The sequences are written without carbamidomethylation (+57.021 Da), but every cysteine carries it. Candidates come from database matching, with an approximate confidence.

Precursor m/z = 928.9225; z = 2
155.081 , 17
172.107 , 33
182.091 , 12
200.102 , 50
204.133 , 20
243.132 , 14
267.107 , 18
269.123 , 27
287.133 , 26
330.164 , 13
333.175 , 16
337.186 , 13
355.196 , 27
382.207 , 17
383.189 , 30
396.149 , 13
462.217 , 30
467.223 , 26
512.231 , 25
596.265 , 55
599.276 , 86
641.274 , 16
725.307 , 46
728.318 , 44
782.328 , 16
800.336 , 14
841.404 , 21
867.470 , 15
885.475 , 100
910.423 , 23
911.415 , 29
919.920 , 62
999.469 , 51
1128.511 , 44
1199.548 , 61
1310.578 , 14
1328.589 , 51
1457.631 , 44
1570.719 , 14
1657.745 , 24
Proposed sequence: QASLEEAEASLEHEEGK (very strong, 99%)
Chemical formula: C76H121N21O33
Precursor error: -7.1 ppm
Matched intensity: 74%
Source protein: Myosin-4 (Myh4, Q5SX39)
Residues: 1545-1561
Precursor neutral mass: 1855.830 Da
Specificity: one end was not made by the enzyme
Annotated peaks: 599.276 [y5+], 919.920 [precursor-H2O++], 1199.548 [y11+], 1328.589 [y12+], 999.469 [y9+], 200.102 [b2+], 728.318 [y6+], 1128.511 [y10+], 1457.631 [y13+], 172.107 [a2+], 462.217 [y4+], 383.189 [b4-NH3+], 269.123 [b3-H2O+], 287.133 [b3+], 467.223 [internal SLEH], 512.231 [b5-NH3+], 1657.745 [y15+], 910.423 [y8-H2O+], 841.404 [y7+], 204.133 [y2+], 267.107 [internal EH], 382.207 [b4-H2O+], 641.274 [b6-NH3+], 333.175 [y3+], 1310.578 [y12-H2O+], 243.132 [internal LE], 1570.719 [y14+], 330.164 [internal SLE], 396.149 [internal EHE], 182.091 [b2-H2O+]

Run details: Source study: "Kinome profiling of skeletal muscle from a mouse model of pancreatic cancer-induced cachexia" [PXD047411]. Derived from Mus musculus. Sample conditions: strain: C57BL/6J; material: quadriceps muscle; extract: multiplexed kinase inhibitor bead enrichment. The digesting enzyme was trypsin. Acquisition: HCD on Q Exactive HF.